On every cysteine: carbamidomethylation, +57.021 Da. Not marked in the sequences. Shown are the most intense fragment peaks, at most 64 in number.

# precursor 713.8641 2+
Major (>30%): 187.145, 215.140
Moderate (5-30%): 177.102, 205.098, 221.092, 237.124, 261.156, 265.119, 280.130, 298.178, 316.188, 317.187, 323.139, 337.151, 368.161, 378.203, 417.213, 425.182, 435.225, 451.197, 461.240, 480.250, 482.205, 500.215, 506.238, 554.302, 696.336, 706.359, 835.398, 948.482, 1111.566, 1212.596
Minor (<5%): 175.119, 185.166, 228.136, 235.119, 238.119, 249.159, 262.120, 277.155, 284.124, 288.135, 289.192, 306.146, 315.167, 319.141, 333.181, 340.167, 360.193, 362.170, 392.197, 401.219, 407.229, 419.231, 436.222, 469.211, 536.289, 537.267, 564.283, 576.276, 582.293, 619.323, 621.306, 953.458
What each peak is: 261.156 [y2 +NK], 392.197 [y3 +M], 506.238 [y4 +N], 619.323 [y5 +I], 706.359 [y6 +S], 835.398 [y7 +E], 948.482 [y8 +I], 1212.596 [y10 +TY], 215.140 [b2 +TI], 316.188 [b3 +T], 298.178 [b3-H2O], 461.240 [b4-H2O], 187.145 [a2], 228.136 [internal IN], 237.124 [internal TY-CO], 249.159 [internal YI-CO], 265.119 [internal TY], 277.155 [internal YI], 315.167 [internal SIN], 360.193 [internal ITY-H2O], 378.203 [internal ITY]
Sequences that fit:
1) TITYIESINMNK (90%)
Modified residues: none; Chemical formula: C62H103N15O21S; Precursor error: -2.6 ppm; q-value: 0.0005; Precursor neutral mass: 1425.714 Da; Residues whose order the peaks leave open: T1-I2, N11-K12

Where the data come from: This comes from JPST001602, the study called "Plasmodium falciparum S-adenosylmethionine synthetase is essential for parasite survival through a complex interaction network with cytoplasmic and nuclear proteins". Experimental condition: organism: Plasmodium falciparum; strain: NF54; extract: streptavidin pull-down of biotinylated proteins; method: nanoLC-MS/MS Orbitrap Exploris 480 DDA positive mode. The protease used was trypsin. The fragmentation method was HCD.